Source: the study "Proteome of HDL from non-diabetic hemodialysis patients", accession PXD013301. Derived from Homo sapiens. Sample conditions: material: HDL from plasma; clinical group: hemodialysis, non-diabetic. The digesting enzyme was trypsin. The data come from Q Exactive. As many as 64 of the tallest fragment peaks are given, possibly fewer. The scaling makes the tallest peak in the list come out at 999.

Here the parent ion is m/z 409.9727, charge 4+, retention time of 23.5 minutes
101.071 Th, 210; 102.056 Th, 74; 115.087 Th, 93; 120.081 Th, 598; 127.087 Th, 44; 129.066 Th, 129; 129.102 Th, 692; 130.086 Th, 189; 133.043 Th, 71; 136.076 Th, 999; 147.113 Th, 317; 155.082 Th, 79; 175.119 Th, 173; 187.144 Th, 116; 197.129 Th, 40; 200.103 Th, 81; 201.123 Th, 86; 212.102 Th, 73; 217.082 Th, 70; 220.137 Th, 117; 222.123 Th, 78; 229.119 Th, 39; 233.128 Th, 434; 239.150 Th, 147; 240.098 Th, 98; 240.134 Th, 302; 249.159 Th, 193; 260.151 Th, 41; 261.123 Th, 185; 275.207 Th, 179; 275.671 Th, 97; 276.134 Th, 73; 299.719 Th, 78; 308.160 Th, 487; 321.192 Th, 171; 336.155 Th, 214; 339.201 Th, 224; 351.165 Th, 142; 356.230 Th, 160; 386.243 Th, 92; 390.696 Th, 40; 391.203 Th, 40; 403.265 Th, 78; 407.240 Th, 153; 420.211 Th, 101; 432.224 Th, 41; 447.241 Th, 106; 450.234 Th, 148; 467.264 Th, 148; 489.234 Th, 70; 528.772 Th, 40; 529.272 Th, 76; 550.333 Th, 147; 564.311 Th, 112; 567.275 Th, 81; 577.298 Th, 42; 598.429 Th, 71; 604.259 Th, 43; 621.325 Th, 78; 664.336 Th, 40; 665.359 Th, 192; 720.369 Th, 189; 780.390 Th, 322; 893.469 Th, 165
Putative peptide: (+57.02)-AKVQPYLDDFQKK
Certainty: 80%
Competing matches: AK(+57.02)VQPYLDDFQKK 10%
Same sequence; the site is what is uncertain.
Protein match: Apolipoprotein A-I (APOA1, P02647); Location: 119-131; Species: Homo sapiens
Fragment annotation for the first candidate:
- a1, 101.071
- b2-H2O++, 120.081
- b1, 129.066
- y1-H2O, 129.102
- y1-NH3, 130.086
- imm Y, 136.076
- y1, 147.113
- internal-LD-CO, 201.123
- internal-LD, 229.119
- internal-PY-CO, 233.128
- b2-H2O, 239.150
- b2-NH3, 240.134
- internal-PY, 261.123
- y2, 275.207
- y4++, 275.671
- internal-FQ, 276.134
- b3-NH3, 339.201
- b3, 356.230
- y3-NH3, 386.243
- y6++, 390.696
- y3, 403.265
- y7++, 447.241
- b4-NH3, 467.264
- internal-PYLD, 489.234
- y8++, 528.772
- y4, 550.333
- b5-NH3, 564.311
- y9++, 577.298
- internal-PYLDD, 604.259
- y5, 665.359
- y6, 780.390
- y7, 893.469